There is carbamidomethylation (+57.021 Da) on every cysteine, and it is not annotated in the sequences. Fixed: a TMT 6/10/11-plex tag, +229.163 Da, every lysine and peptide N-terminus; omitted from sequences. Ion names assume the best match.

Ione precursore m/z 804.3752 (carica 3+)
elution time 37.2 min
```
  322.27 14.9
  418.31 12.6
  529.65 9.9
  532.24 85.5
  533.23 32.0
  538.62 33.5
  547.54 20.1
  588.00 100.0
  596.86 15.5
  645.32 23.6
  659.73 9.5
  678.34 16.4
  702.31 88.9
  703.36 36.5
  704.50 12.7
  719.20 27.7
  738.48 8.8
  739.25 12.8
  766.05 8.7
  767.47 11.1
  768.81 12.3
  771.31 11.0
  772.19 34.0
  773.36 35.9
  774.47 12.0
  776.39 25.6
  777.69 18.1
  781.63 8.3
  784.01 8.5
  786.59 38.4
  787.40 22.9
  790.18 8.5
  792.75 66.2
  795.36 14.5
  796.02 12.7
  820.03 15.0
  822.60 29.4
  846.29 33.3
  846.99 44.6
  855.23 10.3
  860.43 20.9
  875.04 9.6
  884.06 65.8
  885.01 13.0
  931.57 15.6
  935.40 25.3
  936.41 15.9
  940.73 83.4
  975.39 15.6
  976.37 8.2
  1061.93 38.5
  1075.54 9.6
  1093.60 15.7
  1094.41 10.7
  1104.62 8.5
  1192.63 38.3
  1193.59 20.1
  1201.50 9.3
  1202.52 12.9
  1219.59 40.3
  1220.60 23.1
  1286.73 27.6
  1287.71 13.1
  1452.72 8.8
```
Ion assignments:
418.31 → y3
532.24 → y4
533.23 → y4 isotope
645.32 → y5
659.73 → y12^2
678.34 → b4
702.31 → y6
703.36 → y6 isotope
739.25 → y14^2
767.47 → b12-H2O^2
773.36 → y7
774.47 → y7 isotope
776.39 → b12^2
820.03 → b13^2
846.29 → b14-H2O^2
860.43 → y8
875.04 → b15-H2O^2
884.06 → b15^2
931.57 → b16-H2O^2
935.40 → b6
936.41 → b6 isotope
940.73 → b16^2
975.39 → y9
976.37 → y9 isotope
1061.93 → b18^2
1075.54 → b8-H2O
1093.60 → b8
1094.41 → b8 isotope
1104.62 → y10
1192.63 → b9
1193.59 → b9 isotope
1201.50 → y11-H2O
1202.52 → y11-NH3
1219.59 → y11
1220.60 → y11 isotope
Candidate sequences:
#1 AVYDEQGTVDEDSAGLNQDR - 0.99
Mods: only the fixed ones; Molecular formula: C96[13C]4H156N27[15N]O41; Monoisotopic mass: 2410.1087 Da; Explained intensity: 59%; Order taken from the database: A1-D4, E5-Q6, G7-T8, D19-R20

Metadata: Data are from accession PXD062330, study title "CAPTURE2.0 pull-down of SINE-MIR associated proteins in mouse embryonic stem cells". Species: Mus musculus. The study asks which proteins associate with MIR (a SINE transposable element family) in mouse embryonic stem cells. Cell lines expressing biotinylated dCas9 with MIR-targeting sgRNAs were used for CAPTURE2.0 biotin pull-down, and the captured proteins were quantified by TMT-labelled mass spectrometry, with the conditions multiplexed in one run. The sample: strain: embryonic stem cells; material: cells; extract: CAPTURE2.0 biotin pull-down (biotinylated dCas9 with MIR-targeting sgRNAs). Digestion was done with trypsin. Fragmentation by CID; spectra measured on Orbitrap Eclipse. Expect fragment mass errors of up to 0.5 m/z.